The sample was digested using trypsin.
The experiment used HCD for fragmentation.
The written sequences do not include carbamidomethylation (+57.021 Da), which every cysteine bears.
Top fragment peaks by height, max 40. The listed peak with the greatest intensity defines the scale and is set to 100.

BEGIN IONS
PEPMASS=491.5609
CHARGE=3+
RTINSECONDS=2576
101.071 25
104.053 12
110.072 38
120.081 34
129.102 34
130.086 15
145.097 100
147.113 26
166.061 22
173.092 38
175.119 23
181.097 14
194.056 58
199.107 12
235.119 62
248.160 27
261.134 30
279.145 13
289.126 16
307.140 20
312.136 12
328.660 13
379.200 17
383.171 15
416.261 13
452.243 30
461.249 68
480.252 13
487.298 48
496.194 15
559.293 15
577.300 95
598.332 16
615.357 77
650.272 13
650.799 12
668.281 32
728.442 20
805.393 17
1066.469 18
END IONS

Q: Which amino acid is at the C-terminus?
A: Lysine, symbol K.

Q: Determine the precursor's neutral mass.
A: The calculation (m/z − 1.00728) × 3 returns 1471.661 Da.

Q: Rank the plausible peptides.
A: TAPHTCPMPTMTK, probability 0.99

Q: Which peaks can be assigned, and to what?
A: y1 147.113; y2 248.160; y3 379.200; y4 480.252; y5 577.300; y7 805.393; y9 1066.469; y11++ 650.799; b2 173.092; b6 668.281; b7++ 383.171; y1-H2O 129.102; y1-NH3 130.086; y3-H2O++ 181.097; y5-H2O 559.293; b6-H2O 650.272; a2 145.097; internal PT 199.107; internal PH 235.119; internal PHTC 496.194; imm(M) 104.053; imm(H) 110.072